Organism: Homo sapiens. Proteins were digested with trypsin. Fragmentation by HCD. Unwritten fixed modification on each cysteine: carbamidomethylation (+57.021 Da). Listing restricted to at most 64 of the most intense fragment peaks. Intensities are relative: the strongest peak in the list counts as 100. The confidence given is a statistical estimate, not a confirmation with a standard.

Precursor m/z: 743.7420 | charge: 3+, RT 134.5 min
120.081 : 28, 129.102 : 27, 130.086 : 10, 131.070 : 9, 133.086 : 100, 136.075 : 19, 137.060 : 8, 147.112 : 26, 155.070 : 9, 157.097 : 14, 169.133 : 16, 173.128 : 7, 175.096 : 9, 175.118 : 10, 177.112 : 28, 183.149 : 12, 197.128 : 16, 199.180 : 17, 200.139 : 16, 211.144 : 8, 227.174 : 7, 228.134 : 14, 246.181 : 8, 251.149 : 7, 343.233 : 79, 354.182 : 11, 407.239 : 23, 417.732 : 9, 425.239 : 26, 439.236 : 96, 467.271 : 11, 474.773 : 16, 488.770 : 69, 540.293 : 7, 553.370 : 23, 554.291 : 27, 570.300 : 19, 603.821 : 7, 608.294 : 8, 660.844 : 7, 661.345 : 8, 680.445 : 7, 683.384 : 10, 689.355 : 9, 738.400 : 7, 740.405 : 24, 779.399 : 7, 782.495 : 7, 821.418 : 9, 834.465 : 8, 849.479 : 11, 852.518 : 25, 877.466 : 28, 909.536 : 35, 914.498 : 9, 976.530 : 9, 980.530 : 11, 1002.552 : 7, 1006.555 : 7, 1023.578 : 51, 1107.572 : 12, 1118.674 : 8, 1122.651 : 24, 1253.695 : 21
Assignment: (carb)-LLHYLGHVMVNGPTTPIPVK [near certain, 99%]
Elemental formula: C103H165N27O26S; Calculated monoisotopic mass: 2228.2140 Da; Precursor error: -4.4 ppm; Intensity explained: 65%; Backbone bonds with an ion: 16 of 19; Protein: Pyruvate carboxylase, mitochondrial (PC, P11498); Protein's organism: Homo sapiens; Neutral mass: 2228.204 Da; Order not fixed by the main ion series: P13-T15, P16-I17
Assigned peaks: 439.236 = b7++, 343.233 = y3, 488.770 = b8++, 1023.578 = y10, 909.536 = y9, 877.466 = b7, 554.291 = b9++, 129.102 = a1, 147.112 = y1, 852.518 = y8, 740.405 = b6, 1122.651 = y11, 553.370 = y5, 407.239 = b3, 1253.695 = y12, 570.300 = b4, 136.075 = immonium Y, 197.128 = PV internal, 169.133 = PV-CO internal, 157.097 = b1, 1107.572 = b9, 183.149 = PI-CO internal, 980.530 = y18++, 130.086 = y1-NH3, 683.384 = b5, 689.355 = b12++, 976.530 = b8, 246.181 = y2, 211.144 = PI internal, 661.345 = b11++ M+1, 1006.555 = y10-NH3, 660.844 = b11++, 779.399 = b14-H2O++, 251.149 = LH internal, 603.821 = b10++